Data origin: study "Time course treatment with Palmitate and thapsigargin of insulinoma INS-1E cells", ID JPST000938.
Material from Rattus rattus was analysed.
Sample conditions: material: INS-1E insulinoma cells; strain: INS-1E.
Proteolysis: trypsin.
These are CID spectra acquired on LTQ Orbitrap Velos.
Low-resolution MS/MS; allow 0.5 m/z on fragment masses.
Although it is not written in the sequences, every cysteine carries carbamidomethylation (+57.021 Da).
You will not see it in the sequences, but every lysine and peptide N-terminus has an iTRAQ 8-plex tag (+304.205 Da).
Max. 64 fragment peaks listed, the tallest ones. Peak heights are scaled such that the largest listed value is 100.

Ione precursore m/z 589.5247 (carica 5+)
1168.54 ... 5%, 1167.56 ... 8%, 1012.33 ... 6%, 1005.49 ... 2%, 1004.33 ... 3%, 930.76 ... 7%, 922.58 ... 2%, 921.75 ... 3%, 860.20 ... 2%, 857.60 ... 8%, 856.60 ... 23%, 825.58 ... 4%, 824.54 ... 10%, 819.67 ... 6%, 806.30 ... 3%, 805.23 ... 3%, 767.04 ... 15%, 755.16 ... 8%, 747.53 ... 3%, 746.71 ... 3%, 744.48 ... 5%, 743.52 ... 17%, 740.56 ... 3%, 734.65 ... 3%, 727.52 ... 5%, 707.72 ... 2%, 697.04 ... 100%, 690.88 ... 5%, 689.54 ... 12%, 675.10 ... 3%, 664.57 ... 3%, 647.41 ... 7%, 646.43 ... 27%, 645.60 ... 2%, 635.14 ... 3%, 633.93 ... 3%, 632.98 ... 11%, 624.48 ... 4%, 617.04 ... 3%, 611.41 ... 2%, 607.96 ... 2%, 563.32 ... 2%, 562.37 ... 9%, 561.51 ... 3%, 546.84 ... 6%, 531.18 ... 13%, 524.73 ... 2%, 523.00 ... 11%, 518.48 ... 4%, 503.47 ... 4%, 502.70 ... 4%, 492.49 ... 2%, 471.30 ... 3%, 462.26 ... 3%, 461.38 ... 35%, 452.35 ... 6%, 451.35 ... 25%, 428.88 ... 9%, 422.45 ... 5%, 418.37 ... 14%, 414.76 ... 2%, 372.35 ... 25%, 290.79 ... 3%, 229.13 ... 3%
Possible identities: {"IIDPLPPIDHSEIDYPPFEK": "almost certain"}
Mods: only the fixed ones; Calculated mass: 2942.5891 Da; Error: -0.7 ppm; Matched intensity: 64%; Backbone bonds with an ion: 8 of 19; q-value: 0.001; Protein match: ATP-dependent RNA helicase DDX42 (Ddx42, A0A8I5ZLP6)
Assignments:
372.35	b4++
418.37	b1
428.88	b5++
451.35	y1
452.35	y1 isotope
461.38	y5++
562.37	y2-H2O
563.32	y2-H2O isotope
646.43	b3
647.41	b3 isotope
697.04	y15+++
727.52	y3
743.52	b4
744.48	b4 isotope
767.04	y17+++
824.54	y4
825.58	y4 isotope
856.60	b5
857.60	b5 isotope